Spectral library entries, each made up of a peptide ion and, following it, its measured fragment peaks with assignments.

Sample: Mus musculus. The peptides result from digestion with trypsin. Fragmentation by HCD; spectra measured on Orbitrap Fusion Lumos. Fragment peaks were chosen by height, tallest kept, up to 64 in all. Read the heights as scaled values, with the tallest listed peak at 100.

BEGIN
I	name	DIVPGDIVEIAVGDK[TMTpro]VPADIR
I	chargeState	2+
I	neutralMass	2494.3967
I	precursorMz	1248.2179
mass/charge Height      assignment
-----------------------------------
101.092     3
106.443     3
106.980     3
112.985     3
114.484     3
142.128     4
150.752     4
159.636     4
171.068     4
171.794     4
175.119     18          y(1)+
178.255     24
178.265     44
201.124     54          a(2)+
229.119     44          b(2)+
230.171     8
264.233     4
270.109     55          int PGD
288.203     100         y(2)+
328.188     7           b(3)+
355.198     30
371.824     5
383.193     37          int PGDI
395.308     5
445.832     5
454.267     9           a(5)+
482.262     15          b(5)+
484.324     5
498.222     6
502.665     5
551.848     9
566.654     5
571.321     26          y(5)+
581.987     5
611.303     22          int PGDIVE
696.398     5
704.427     6           int VGDK[TMTpro]
795.426     6
810.255     5
843.970     5
950.065     10          y(15)++
987.547     6
1084.613    30          y(18)++
1086.609    7
1102.689    21          y(7)+
1116.660    7
1157.658    8
1215.715    5
1270.731    8
1274.735    36          y(9)+
1373.806    16          y(10)+
1444.842    23          y(11)+
1557.937    8           y(12)+
1686.977    12          y(13)+
1786.040    11          y(14)+
END
Probability correct: 90%